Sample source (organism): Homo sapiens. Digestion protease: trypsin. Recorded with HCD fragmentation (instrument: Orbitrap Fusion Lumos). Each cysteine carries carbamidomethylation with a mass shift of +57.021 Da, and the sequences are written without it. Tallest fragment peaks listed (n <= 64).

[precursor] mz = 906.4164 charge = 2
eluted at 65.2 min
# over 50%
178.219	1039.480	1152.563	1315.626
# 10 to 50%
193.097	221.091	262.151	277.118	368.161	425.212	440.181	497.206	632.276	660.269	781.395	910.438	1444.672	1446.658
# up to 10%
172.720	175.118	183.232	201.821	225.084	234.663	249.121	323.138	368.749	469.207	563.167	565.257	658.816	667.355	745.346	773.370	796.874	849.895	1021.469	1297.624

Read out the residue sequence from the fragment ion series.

The 2+ precursor ion, m/z 906.4164, has neutral mass 1810.818 Da.

y ions in order from the C-terminus, measured from water plus a proton (19.018):
y1 175.118: +156.100 = R
y2 262.151: +87.033 = S
y3 425.212: +163.061 = Y
y(n) 667.355: +242.143 = possibly E + L/I, or K + N
y(n) 781.395: +114.040 = N
y(n) 910.438: +129.043 = E
y(n) 1039.480: +129.042 = E
y(n) 1152.563: +113.083 = L/I
y(n) 1315.626: +163.063 = Y
y(n) 1444.672: +129.046 = E
From the final y ion to the whole peptide (MH+): 367.15 = a gap of unknown composition

From a start of one proton (1.007), the b ions read from the N-terminal end:
b2 221.091: +220.084 = possibly G + Y
b3 368.161: +147.070 = F
b4 497.206: +129.045 = E
b5 660.269: +163.063 = Y

That gives <220.084>FEYLEEN<242.143>YSR; these steps do not settle the rest. L = Leu or Ile.

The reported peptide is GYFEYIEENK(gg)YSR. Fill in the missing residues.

GY weighs 220.085, for the gap of 220.084.
K(gg) weighs 242.138, for the gap of 242.143.
The whole peptide comes to 1810.816 Da, against 1810.818 measured.

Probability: 99%
Ion assignments: 175.118 is y1, 193.097 is a2, 221.091 is b2, 249.121 is int. FE-CO, 262.151 is y2, 277.118 is int. FE, 368.161 is b3, 425.212 is y3, 440.181 is int. YFE, 469.207 is a4, 497.206 is b4, 632.276 is a5, 660.269 is b5, 667.355 is y4, 781.395 is y5, 910.438 is y6, 1021.469 is y7-H2O, 1039.480 is y7, 1152.563 is y8, 1297.624 is y9-H2O, 1315.626 is y9, 1444.672 is y10